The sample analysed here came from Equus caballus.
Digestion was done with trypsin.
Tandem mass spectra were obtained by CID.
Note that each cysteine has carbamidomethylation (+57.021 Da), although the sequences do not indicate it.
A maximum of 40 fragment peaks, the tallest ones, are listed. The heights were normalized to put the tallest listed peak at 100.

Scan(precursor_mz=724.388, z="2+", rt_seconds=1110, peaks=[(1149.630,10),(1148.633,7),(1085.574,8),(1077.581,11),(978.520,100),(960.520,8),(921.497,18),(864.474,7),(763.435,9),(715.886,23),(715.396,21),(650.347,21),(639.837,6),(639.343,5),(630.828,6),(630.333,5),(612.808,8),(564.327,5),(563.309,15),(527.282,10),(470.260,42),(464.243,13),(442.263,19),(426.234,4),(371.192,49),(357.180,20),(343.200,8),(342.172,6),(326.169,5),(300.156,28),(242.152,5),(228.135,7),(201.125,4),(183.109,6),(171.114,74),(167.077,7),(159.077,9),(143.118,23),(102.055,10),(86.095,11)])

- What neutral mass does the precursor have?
  Multiplying (m/z − 1.00728) by 2 gives a neutral mass of 1446.761 Da.

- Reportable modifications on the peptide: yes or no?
  No, none to report.

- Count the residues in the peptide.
  15 amino acid residues.

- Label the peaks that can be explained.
  86.095: imm. L/I, 102.055: imm. E, 143.118: a2, 159.077: internal-GT, 171.114: b2, 201.125: internal-LS, 228.135: internal-AVG, 300.156: b3, 343.200: a4, 371.192: b4, 442.263: a5, 464.243: y4, 470.260: b5, 527.282: b6, 563.309: y5, 630.333: y13-H2O^2, 630.828: y13-NH3^2, 639.343: y13^2, 650.347: y6, 715.396: precursor-H2O^2, 715.886: precursor-NH3^2, 763.435: y7, 864.474: y8, 921.497: y9, 960.520: y10-H2O, 978.520: y10, 1077.581: y11, 1085.574: b12, 1148.633: y12, 1149.630: y12 M+1

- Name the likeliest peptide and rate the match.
  GIEAVGGTLSVTSTR
Probability: 99%

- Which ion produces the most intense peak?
  m/z 978.520, ion y10, the last 10 residues (GGTLSVTSTR), charge 1+.

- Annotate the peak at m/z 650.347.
  Peak m/z 650.347 -> y6: the last 6 residues (SVTSTR), charge 1+.

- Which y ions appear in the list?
  y4, y5, y6, y7, y8, y9, y10, y11, y12 and y13.

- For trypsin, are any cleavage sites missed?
  None were missed.